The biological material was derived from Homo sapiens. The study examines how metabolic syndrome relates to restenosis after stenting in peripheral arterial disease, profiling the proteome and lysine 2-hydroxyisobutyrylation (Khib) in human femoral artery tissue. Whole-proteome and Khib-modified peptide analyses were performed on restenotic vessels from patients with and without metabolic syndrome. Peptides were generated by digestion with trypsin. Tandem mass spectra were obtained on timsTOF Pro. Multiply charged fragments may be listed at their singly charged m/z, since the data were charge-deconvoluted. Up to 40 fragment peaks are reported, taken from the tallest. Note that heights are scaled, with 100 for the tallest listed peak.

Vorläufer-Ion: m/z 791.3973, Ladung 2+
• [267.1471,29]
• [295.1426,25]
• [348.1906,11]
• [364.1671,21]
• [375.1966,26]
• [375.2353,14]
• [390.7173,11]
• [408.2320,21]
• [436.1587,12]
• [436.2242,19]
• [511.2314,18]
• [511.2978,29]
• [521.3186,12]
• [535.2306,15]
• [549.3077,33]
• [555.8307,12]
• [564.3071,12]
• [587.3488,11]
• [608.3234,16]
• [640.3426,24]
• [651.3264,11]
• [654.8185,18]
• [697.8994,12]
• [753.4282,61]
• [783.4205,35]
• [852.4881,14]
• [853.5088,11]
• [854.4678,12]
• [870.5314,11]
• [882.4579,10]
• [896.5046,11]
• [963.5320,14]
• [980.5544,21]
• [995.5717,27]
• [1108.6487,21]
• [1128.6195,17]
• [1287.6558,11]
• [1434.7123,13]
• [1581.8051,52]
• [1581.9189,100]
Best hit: FFC[Carbamidomethyl]FQVLEHQVK
Confidence: confident, 99%
PTMs: carbamidomethylation on C3
Formula: C75H108N18O18S
Monoisotopic mass: 1580.7810 Da
Bond coverage: 8 of 11
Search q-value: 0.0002
From protein: Exportin-T (XPOT, O43592)
Residues: 54-65
Precursor neutral mass: 1580.780 Da
Order taken from the database: H9-K12
Peak labels:
753.43 y6
267.15 a2
511.30 y4
295.14 b2
640.34 y5
980.55 y8
535.23 C[Carbamidomethyl]FQV internal
852.49 y7
963.53 y8-NH3
1434.71 y11
564.31 y9++
1287.66 y10